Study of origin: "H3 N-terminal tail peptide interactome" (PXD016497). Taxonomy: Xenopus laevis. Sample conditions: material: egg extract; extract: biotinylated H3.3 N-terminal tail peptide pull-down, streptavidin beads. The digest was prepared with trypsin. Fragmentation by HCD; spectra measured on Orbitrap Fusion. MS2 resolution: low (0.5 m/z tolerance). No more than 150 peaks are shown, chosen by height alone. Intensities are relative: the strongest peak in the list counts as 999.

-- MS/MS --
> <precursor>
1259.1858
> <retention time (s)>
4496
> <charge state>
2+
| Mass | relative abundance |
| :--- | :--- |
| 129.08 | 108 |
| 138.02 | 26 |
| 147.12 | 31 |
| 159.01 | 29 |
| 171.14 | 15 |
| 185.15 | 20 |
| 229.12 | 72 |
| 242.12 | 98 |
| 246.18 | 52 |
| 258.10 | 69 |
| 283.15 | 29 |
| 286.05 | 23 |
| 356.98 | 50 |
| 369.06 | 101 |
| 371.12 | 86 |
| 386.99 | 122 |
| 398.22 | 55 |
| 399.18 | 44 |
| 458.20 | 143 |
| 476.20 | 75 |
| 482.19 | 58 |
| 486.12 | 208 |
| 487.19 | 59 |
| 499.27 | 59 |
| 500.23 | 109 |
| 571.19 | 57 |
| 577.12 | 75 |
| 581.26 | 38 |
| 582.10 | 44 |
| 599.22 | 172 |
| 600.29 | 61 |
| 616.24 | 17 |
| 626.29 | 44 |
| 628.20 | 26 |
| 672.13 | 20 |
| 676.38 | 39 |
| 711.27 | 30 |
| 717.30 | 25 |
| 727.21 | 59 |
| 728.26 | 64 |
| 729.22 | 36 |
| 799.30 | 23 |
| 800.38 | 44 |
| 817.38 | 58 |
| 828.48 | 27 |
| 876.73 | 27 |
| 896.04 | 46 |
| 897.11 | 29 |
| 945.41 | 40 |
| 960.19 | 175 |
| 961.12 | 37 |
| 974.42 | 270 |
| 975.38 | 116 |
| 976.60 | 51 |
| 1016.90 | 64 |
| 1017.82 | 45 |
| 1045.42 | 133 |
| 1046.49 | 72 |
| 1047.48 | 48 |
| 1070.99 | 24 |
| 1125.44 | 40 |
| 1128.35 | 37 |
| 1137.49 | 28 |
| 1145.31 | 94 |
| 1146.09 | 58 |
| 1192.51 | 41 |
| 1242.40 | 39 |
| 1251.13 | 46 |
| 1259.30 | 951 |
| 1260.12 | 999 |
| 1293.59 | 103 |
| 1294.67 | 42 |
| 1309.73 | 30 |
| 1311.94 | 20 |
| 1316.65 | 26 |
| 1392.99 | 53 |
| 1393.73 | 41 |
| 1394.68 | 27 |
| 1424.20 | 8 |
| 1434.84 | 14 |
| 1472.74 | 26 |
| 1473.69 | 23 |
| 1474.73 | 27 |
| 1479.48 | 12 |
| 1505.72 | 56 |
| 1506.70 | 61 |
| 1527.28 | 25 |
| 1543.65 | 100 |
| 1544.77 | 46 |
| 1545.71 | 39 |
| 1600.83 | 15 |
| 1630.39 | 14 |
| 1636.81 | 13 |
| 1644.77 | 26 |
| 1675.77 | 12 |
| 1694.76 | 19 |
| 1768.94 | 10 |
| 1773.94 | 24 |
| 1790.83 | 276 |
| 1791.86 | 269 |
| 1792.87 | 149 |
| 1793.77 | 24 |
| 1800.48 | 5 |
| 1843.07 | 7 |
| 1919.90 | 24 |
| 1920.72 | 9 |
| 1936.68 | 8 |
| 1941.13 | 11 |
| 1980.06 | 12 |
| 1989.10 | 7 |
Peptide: VETGVLKPGMIVTFAPSNVTTEVK (firm)
Molecular formula: C113H189N27O35S; Calculated mass: 2516.3560 Da; Mass error: +0.4 ppm; Intensity explained: 44%; Cleavages seen: 17 of 23; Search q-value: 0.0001; Order not shown by the fragments: V1-E2, T3-G4, P8-G9, P16-N18, T21-E22
Ions assigned:
m/z 147.12: y1
m/z 246.18: y2
m/z 476.20: y4
m/z 577.12: y5
m/z 676.38: y6
m/z 974.42: y9
m/z 1045.42: y10
m/z 1192.51: y11
m/z 1293.59: y12
m/z 1505.72: y14
m/z 1636.81: y15
m/z 1790.83: y17
m/z 896.04: y17++
m/z 960.19: y18++
m/z 1016.90: y19++
m/z 1145.31: y22++
m/z 386.99: b4
m/z 486.12: b5
m/z 599.22: b6
m/z 727.21: b7
m/z 1125.44: b11
m/z 1472.74: b14
m/z 1543.65: b15
m/z 1941.13: b19
m/z 129.08: y1-H2O
m/z 1675.77: y16-H2O
m/z 369.06: b4-H2O
m/z 581.26: b6-H2O
m/z 571.19: a6
m/z 458.20: a5 or y4-H2O
m/z 487.19: b5 M+1
m/z 600.29: b6 M+1
m/z 975.38: y9 M+1
m/z 1046.49: y10 M+1
m/z 1294.67: y12 M+1
m/z 1473.69: b14 M+1
m/z 1506.70: y14 M+1
m/z 1544.77: b15 M+1
m/z 1791.86: y17 M+1